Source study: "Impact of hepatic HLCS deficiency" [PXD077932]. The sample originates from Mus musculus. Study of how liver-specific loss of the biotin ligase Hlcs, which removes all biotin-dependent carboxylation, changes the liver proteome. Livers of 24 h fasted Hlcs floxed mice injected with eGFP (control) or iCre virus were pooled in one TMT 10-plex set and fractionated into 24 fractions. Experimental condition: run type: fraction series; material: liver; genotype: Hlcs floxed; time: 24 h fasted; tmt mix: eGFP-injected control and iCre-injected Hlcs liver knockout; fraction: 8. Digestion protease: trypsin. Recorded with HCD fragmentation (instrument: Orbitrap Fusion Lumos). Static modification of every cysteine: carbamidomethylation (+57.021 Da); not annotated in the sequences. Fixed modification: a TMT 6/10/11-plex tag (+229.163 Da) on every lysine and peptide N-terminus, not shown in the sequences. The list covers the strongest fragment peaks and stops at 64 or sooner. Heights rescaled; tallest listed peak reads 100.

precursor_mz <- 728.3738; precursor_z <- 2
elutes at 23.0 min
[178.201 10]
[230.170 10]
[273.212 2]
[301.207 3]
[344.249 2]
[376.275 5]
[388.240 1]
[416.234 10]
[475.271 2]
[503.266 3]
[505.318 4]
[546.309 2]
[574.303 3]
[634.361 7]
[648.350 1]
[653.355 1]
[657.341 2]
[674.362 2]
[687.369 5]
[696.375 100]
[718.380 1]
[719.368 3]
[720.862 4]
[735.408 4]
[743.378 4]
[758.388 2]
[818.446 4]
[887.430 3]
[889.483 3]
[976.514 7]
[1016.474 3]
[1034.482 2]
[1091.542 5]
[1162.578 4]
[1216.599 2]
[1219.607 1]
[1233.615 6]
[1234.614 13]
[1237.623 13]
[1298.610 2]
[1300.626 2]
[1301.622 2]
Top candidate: ADSAM[Oxidation]TEEK, probability 0.99
Chemical formula: C54[13C]8H104N12[15N]2O23S | Monoisotopic mass: 1454.7329 Da | Share of listed intensity explained: 72% | Cleavages seen: 8 of 8 | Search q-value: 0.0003 | Species: Mus musculus | Observed mass: 1454.733 Da | Order not shown by the fragments: none
Annotated peaks: 376.275 y1; 505.318 y2; 634.361 y3; 735.408 y4; 301.207 b1; 416.234 b2; 503.266 b3; 574.303 b4; 718.380 y4-NH3; 818.446 y5-CH4SO; 889.483 y6-CH4SO; 976.514 y7-CH4SO; 1091.542 y8-CH4SO; 657.341 b5-CH4SO; 758.388 b6-CH4SO; 887.430 b7-CH4SO; 1016.474 b8-CH4SO; 273.212 a1; 388.240 a2; 475.271 a3; 546.309 a4; 696.375 parent-CH4SO²⁺; 719.368 parent-H2O²⁺; 230.170 tag ion